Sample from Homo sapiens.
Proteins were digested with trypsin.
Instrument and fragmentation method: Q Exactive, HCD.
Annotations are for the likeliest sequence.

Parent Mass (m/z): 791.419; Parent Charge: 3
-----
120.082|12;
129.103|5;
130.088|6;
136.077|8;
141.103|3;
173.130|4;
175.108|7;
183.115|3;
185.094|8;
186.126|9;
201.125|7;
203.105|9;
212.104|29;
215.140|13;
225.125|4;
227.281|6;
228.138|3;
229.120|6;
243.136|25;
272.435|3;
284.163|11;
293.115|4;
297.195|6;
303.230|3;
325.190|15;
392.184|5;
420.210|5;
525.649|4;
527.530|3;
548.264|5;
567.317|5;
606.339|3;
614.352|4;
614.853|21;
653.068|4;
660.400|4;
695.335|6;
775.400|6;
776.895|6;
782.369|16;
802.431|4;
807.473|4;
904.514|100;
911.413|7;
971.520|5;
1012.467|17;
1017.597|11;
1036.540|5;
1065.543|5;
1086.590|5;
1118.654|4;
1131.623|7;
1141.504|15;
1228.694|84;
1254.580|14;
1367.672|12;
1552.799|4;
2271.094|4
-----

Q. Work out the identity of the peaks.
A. 420.210 -> y3+ +MNR | 548.264 -> y4+ +Q | 695.335 -> y5+ +F | 782.369 -> y6+ +S | 911.413 -> y7+ +E | 1012.467 -> y8+ +T | 1141.504 -> y9+ +E | 1254.580 -> y10+ +L | 1367.672 -> y11+ +L | 1552.799 -> y12+ +K[+57.0215] | 776.895 -> y12++ | 971.520 -> y15++ +YLI | 203.105 -> b2+ +TT | 1118.654 -> b9+ | 185.094 -> b2-H2O+ | 284.163 -> b3-H2O+ | 802.431 -> b7-H2O+ | 175.108 -> a2+ | 392.184 -> int. VEY | 120.082 -> F immonium | 136.077 -> Y immonium

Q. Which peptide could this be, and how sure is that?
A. TTVEYLIK[+57.0215]LLETESFQMNR [fairly confident, 90%]

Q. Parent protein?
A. Acetyl-CoA carboxylase 1 (ACACA, Q13085), residues 589 to 607.